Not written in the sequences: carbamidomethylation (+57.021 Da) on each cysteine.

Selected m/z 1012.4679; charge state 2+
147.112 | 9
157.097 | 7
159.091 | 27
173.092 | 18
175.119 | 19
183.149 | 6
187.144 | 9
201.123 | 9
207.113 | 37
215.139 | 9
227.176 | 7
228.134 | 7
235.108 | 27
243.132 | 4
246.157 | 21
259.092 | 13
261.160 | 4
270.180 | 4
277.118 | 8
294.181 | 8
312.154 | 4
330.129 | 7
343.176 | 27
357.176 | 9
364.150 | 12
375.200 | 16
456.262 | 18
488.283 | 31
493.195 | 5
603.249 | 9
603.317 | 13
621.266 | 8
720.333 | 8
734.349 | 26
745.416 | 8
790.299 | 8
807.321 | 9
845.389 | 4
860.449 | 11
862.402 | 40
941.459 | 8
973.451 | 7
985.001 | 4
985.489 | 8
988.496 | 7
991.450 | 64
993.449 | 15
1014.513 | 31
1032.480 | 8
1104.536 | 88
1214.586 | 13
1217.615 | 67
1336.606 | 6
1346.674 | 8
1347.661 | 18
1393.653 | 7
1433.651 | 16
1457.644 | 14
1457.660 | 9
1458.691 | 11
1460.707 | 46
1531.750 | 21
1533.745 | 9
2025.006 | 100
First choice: SFEEANELLEQMDLEAR 0.99
Elemental formula: C85H134N22O33S
Theoretical neutral mass: 2022.9204 Da
Mass error: +0.4 ppm
Explained intensity: 56%
Backbone bonds with an ion: 15 of 16
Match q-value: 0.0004
Marked peaks: 175.119: y1, 207.113: a2, 215.139: int. EL-CO, 227.176: int. LL, 235.108: b2, 243.132: int. EL, 246.157: y2, 259.092: int. EE, 277.118: int. FE, 330.129: int. EEA, 357.176: int. NEL, 364.150: b3, 375.200: y3, 488.283: y4, 493.195: b4, 603.317: y5, 734.349: y6, 790.299: b7-NH3, 807.321: b7, 845.389: y7-NH3, 862.402: y7, 973.451: y8-H2O, 991.450: y8, 1104.536: y9, 1217.615: y10, 1346.674: y11, 1460.707: y12, 1531.750: y13

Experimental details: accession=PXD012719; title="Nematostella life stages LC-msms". The sample comes from Nematostella vectensis. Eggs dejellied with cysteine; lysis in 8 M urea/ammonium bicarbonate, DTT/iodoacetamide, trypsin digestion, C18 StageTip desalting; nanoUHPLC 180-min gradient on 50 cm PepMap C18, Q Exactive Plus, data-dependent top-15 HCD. enzyme=trypsin. Fragment m/z values are singly charged equivalents where a charge could be assigned, and as recorded otherwise.